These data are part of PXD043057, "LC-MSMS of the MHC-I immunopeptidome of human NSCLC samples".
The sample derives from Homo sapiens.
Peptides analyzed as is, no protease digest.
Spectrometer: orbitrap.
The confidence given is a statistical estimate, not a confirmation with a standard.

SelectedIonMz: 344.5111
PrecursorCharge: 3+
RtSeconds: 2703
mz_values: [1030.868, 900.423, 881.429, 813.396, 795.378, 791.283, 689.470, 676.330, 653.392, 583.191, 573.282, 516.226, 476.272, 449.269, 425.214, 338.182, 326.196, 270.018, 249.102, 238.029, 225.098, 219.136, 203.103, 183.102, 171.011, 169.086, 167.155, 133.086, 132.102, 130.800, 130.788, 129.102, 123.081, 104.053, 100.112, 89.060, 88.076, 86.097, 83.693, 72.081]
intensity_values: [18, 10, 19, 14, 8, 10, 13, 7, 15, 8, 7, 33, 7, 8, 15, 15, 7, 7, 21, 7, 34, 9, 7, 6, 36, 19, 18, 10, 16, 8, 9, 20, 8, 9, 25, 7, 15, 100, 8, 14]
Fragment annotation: 132.10 y1+, 219.14 y2+, 476.27 y4+, 225.10 b2+, 338.18 b3+, 425.21 b4+, 813.40 b7+, 900.42 b8+, 676.33 y6-H2O+, 795.38 b7-H2O+, 86.10 imm. L/I, 104.05 imm. M
Sequences that fit:
1) SHLSMKESL (99%)
Modifications: none
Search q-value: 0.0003
Protein match: Keratin, type I cytoskeletal 20 (KRT20, P35900)
Protein positions: 302-310
Precursor neutral mass: 1030.511 Da